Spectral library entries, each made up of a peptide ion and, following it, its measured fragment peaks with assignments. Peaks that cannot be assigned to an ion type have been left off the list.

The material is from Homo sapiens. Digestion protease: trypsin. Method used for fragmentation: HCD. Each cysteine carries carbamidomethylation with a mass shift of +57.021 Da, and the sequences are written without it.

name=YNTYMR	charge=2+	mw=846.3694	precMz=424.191
m/z	Relative (%)	assignment
136.0755	100	imm(Y)
158.0921	3	y1-NH3
175.1187	19	y1
237.1230	3	int TY-CO
250.1182	2	a2
261.0865	11	b2-NH3
265.1180	3	int TY
278.1130	9	b2
289.1323	8	y2-NH3
306.1588	18	y2
333.6549	2	y5-H2O++
334.1424	3	y5-NH3++
361.1495	3	b3-H2O
362.1328	2	b3-NH3
379.1603	2	b3
452.1965	3	y3-NH3
469.2223	18	y3
552.2592	4	y4-H2O
553.2448	2	y4-NH3
570.2695	44	y4
666.3018	14	y5-H2O
667.2880	27	y5-NH3
684.3120	26	y5
ID confidence: very high